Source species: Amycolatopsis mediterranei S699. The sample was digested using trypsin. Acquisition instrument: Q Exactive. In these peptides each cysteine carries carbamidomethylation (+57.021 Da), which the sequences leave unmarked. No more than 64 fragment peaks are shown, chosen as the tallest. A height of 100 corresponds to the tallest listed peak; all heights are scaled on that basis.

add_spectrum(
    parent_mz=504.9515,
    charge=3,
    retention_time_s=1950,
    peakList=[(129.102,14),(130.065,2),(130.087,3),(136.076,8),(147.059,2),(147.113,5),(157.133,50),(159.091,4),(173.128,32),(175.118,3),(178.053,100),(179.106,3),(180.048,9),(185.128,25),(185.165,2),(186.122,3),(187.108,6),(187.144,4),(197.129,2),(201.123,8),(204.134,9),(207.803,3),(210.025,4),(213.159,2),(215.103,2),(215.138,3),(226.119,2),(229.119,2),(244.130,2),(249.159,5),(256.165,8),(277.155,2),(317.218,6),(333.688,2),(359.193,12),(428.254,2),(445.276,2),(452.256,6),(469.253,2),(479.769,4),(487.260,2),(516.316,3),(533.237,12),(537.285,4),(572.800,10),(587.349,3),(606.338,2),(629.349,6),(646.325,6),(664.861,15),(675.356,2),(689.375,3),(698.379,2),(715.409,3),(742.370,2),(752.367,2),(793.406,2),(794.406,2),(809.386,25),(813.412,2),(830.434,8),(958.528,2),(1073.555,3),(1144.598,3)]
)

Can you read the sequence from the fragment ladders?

Precursor at m/z 504.9515 and 3+, hence neutral mass 1511.833 Da.

Series: y; read from: C-terminus; start: water plus a proton (19.018):
y1 147.113: +128.095 = K
y2 204.134: +57.021 = G
y3 317.218: +113.084 = L/I
y4 445.276: +128.058 = Q
y5 516.316: +71.040 = A
y6 587.349: +71.033 = A
y7 715.409: +128.060 = Q
y8 830.434: +115.025 = D
y9 958.528: +128.094 = K
y10 1073.555: +115.027 = D
y11 1144.598: +71.043 = A
Spacing between the final y ion and MH+: 368.24 = an unresolved gap

The b ions, taken from the N-terminus, build up from a proton (1.007):
b2 185.128: +184.121 = a mass that would fit A + L/I
b3 256.165: +71.037 = A

Joining the ladders at b 256.165 and y 1144.598: 113.08 = L/I

Together the steps give [184.121]ALADKDQAAQLGK, with each open stretch written as its mass. L is written for L/I.

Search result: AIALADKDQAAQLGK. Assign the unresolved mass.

Gap 184.121 -> AI (184.121)
Its calculated mass is 1511.831 Da, and the precursor gives 1511.833.

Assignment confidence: confident, 99%
Peaks accounted for:
* 147.113 = y1
* 204.134 = y2
* 317.218 = y3
* 445.276 = y4
* 516.316 = y5
* 587.349 = y6
* 715.409 = y7
* 830.434 = y8
* 958.528 = y9
* 479.769 = y9 2+
* 1073.555 = y10
* 537.285 = y10 2+
* 1144.598 = y11
* 572.800 = y11 2+
* 629.349 = y12 2+
* 664.861 = y13 2+
* 185.128 = b2
* 256.165 = b3
* 129.102 = y1-H2O
* 130.087 = y1-NH3
* 186.122 = y2-H2O
* 187.108 = y2-NH3
* 428.254 = y4-NH3
* 698.379 = y7-NH3
* 813.412 = y8-NH3
* 675.356 = b14-NH3 2+
* 157.133 = a2